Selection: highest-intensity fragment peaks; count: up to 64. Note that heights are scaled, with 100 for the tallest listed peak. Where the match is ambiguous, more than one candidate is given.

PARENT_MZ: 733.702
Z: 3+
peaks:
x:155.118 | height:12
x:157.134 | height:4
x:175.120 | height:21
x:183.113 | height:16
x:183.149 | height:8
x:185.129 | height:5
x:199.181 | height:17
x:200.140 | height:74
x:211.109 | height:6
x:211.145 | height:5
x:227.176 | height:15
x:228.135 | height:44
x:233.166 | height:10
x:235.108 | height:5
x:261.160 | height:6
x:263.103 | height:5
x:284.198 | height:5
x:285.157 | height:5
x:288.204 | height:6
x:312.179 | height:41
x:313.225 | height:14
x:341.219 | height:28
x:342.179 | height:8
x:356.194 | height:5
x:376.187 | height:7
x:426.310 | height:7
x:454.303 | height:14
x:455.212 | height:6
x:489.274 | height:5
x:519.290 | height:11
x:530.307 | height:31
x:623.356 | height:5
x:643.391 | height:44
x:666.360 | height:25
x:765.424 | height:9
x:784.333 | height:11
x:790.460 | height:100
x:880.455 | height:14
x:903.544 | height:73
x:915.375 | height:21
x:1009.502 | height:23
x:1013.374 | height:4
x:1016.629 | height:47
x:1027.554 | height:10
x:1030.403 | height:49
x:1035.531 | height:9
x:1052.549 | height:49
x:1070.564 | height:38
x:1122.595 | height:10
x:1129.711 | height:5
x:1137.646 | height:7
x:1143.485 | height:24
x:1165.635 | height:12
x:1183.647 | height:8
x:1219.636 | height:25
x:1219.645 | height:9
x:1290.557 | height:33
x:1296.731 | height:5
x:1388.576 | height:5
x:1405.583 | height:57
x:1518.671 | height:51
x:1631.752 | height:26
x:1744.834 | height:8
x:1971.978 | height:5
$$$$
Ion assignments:
175.120 y1 +R
312.179 y2 +H
784.333 y6
915.375 y7 +M
1030.403 y8 +D
1143.485 y9 +I
1290.557 y10 +F
1405.583 y11 +D
1518.671 y12 +I
1631.752 y13 +I
1744.834 y14 +I
1971.978 y17 +GGI
228.135 b2 +NL
285.157 b3 +G
342.179 b4 +G
1013.374 y8-NH3
211.109 b2-NH3
200.140 a2
284.198 internal-GII
341.219 internal-LGGI
376.187 internal-IDF
489.274 internal-IIDF
Leading candidate: NLGGIIIIDFIDMNNEDHR
Confidence in the match: 99%
Other contenders: none found
PTMs: none
Residues whose order the peaks leave open: N1-L2, N14-D17

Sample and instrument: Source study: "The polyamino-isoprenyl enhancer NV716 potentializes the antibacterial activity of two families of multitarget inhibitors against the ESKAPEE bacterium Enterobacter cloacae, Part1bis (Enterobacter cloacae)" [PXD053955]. The biological source of the sample is Enterobacter cloacae. Sample details: strain: ATCC 23355; material: cell lysate; extract: streptavidin enrichment of click-labelled proteins. Protease for the digest: trypsin. The spectra were recorded on Q Exactive Plus. Multiply charged fragments may be listed at their singly charged m/z, since the data were charge-deconvoluted.